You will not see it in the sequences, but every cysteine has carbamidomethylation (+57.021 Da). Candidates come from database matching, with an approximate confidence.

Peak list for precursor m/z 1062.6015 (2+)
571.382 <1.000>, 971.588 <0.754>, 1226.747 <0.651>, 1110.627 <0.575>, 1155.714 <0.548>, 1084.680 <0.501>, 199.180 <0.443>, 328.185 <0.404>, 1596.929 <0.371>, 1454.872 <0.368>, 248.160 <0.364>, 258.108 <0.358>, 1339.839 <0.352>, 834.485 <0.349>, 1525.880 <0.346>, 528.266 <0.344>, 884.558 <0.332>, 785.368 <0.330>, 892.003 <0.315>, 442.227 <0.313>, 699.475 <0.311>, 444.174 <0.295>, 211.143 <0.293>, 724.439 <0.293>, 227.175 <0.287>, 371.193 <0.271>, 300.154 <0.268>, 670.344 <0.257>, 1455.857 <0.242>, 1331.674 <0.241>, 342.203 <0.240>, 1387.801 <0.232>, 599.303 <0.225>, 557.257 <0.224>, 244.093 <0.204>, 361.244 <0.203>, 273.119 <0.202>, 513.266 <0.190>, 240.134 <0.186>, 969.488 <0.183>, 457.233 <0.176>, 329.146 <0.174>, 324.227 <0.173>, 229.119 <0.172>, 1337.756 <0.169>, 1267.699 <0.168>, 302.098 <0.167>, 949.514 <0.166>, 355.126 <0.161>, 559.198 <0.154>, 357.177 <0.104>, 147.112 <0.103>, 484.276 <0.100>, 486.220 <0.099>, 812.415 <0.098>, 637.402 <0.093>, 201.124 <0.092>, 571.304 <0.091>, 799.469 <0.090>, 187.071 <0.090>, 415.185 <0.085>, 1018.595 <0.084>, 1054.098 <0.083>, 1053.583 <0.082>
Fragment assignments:
147.112,y1
187.071,int N[Deamidated]A
199.180,a2
201.124,int IS
211.143,int PL
227.175,b2
229.119,int LD
248.160,y2
258.108,int N[Deamidated]AA
273.119,int SGQ
300.154,int ADL
302.098,int DN[Deamidated]A
324.227,int PLI
329.146,int N[Deamidated]AAA
342.203,b3
361.244,y3
371.193,int AADL
415.185,int LDN[Deamidated]A
457.233,b4
528.266,b5
571.382,y5
599.303,b6
670.344,b7
699.475,y6
785.368,b8
834.485,y17++
884.558,y8
892.003,y18++
949.514,y19++
969.488,b10
971.588,y9
1053.583,precursor-H2O++
1054.098,precursor-NH3++
1084.680,y10
1155.714,y11
1226.747,y12
1339.839,y13
1454.872,y14
1525.880,y15
1596.929,y16
Putative peptide: LLDN[Deamidated]AAADLAAISGQKPLITK
Confidence in the match: 99%
Modified residues: deamidation on N4; Formula: C94H162N24O31; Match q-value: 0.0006; Order not shown by the fragments: G14-Q15, P17-L18

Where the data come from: Experimental condition: method: data-dependent acquisition. The enzyme used for digestion was trypsin. MS2 fragmentation method: HCD.